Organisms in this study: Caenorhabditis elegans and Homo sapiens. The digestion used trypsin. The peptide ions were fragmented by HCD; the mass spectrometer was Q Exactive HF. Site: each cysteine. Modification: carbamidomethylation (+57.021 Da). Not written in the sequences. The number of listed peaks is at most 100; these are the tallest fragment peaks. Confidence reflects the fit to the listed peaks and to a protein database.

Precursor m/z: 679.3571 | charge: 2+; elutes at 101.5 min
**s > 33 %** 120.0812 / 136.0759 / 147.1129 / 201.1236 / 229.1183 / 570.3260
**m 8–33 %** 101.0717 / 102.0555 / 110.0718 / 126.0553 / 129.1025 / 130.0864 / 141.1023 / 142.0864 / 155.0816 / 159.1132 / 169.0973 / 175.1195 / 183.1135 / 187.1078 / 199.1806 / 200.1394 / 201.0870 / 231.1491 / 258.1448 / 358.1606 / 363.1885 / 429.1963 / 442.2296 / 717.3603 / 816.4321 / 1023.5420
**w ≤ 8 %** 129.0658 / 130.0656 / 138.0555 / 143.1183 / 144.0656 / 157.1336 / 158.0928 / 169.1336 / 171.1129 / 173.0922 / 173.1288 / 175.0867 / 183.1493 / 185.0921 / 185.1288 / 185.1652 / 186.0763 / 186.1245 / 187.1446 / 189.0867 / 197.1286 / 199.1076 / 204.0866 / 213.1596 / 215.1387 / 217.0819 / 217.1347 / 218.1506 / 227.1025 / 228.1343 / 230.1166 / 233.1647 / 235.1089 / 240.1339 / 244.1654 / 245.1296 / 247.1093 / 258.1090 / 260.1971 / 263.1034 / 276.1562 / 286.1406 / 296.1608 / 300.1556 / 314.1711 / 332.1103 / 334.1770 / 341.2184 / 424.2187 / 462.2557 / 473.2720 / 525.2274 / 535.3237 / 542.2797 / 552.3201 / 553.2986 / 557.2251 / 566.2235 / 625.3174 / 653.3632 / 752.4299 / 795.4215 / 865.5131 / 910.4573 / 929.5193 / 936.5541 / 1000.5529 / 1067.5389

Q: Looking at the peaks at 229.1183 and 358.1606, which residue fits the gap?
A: Gap 129.0423: glutamate (E), residue mass 129.0426.

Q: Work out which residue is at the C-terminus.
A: K (lysine).

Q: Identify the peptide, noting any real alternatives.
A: DLEAIVM[+15.9949]PPTQK (high, 99%)

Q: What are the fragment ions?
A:
- Imm-Q, 101.07
- Imm-E, 102.06
- y1-H2O, 129.10
- y1-NH3, 130.09
- y1, 147.11
- a2, 201.12
- b2, 229.12
- y2-NH3, 258.14
- int PPT, 296.16
- int LEA, 314.17
- b3, 358.16
- int PPTQ, 424.22
- b4, 429.20
- y4, 473.27
- b5, 542.28
- y5-H2O, 552.32
- y5-NH3, 553.30
- y5, 570.33
- y6-CH4SO, 653.36
- y6, 717.36
- y7-CH4SO, 752.43
- y7, 816.43
- y8-CH4SO, 865.51
- y8, 929.52
- y9-CH4SO, 936.55
- y9, 1000.55

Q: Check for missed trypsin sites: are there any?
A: No, none.